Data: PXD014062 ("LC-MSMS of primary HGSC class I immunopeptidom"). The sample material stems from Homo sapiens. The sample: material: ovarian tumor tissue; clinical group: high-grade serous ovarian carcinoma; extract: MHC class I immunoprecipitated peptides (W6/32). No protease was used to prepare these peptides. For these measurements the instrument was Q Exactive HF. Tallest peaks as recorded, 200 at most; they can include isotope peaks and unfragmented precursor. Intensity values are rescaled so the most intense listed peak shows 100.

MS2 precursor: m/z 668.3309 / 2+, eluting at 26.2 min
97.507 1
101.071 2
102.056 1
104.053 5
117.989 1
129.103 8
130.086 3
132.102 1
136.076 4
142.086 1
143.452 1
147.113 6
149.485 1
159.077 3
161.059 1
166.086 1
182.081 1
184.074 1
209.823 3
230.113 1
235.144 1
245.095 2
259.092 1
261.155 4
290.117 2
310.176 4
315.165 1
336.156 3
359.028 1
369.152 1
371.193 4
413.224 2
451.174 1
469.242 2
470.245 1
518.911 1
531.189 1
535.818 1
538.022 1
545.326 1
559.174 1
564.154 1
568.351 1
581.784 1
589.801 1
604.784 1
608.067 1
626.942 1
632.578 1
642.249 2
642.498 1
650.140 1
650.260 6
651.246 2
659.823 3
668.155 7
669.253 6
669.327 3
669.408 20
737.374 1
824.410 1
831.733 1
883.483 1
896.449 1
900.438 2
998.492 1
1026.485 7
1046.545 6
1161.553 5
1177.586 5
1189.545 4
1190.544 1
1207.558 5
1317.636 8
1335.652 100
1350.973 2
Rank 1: SAMYSRKAMYK
Probability: 99%
Modifications: none | Theoretical neutral mass: 1334.6475 Da | Precursor mass error: -0.2 ppm | Explained intensity: 59% | Protein match: Large ribosomal subunit protein eL6 (RPL6, Q02878) | Protein positions: 60-70 | Organism: Homo sapiens | Observed mass: 1334.647 Da | Stretches of unproven order: S1-A2, S5-K7, A8-M9
Peak assignments: [(104.053, "Imm-M"), (129.103, "y1-H2O"), (130.086, "y1-NH3"), (136.076, "Imm-Y"), (147.113, "y1"), (159.077, "b2"), (290.117, "b3"), (310.176, "y2"), (659.823, "parent-NH3^2+"), (824.410, "b7"), (883.483, "y7"), (998.492, "a9"), (1026.485, "b9"), (1046.545, "y8"), (1161.553, "a10"), (1177.586, "y9"), (1189.545, "b10"), (1190.544, "b10 iso1"), (1335.652, "parent")]